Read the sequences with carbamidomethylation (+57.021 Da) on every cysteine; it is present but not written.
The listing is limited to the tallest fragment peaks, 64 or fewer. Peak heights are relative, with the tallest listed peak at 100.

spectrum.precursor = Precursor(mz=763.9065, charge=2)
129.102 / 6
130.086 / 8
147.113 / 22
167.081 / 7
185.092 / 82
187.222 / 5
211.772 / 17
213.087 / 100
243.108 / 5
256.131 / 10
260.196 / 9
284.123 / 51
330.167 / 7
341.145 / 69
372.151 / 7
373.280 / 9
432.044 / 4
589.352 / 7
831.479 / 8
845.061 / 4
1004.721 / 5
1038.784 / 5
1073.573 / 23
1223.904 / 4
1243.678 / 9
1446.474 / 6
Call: (+26.02)-DAAGLNQELSELLK - 90%
PTMs: an acetaldehyde adduct on the N-terminus; Precursor error: -0.2 ppm; Share of listed intensity explained: 88%; Cleavages seen: 9 of 13; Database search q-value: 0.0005; Neutral mass: 1525.798 Da; Stretches of unproven order: D1-A2, N6-Q7, E8-L9, S10-E11
Annotated peaks:
- 147.113: y1+
- 260.196: y2+
- 373.280: y3+
- 589.352: y5+
- 831.479: y7+
- 1073.573: y9+
- 1243.678: y11+
- 213.087: b2+
- 284.123: b3+
- 341.145: b4+
- 129.102: y1-H2O+
- 130.086: y1-NH3+
- 185.092: a2+
- 256.131: a3+
- 243.108: int. NQ
- 330.167: int. ELS
- 372.151: int. NQE

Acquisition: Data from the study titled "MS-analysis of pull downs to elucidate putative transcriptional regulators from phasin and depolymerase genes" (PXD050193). Sample from Cupriavidus necator H16. Biotinylated promoter DNA on streptavidin magnetic beads pulled down proteins from French-press lysates. Eluates were separated by SDS-PAGE, then in-gel reduced, alkylated and trypsin-digested, and desalted on C18 StageTips. Analysis used a 50 cm C18 nanoLC column on a Q Exactive HF, DDA top10 HCD. Sample conditions: strain: Re2058/pCB113 (derived from H16); material: promoter pull-down eluate from crude protein extract; medium: mineral salts medium with canola oil and urea; treatment: promoter DNA pull-down. The proteins had been digested by trypsin. The measurements were made on Q Exactive HF. The peak lists were processed by MaxQuant, which moves fragments of known charge to their 1+ m/z.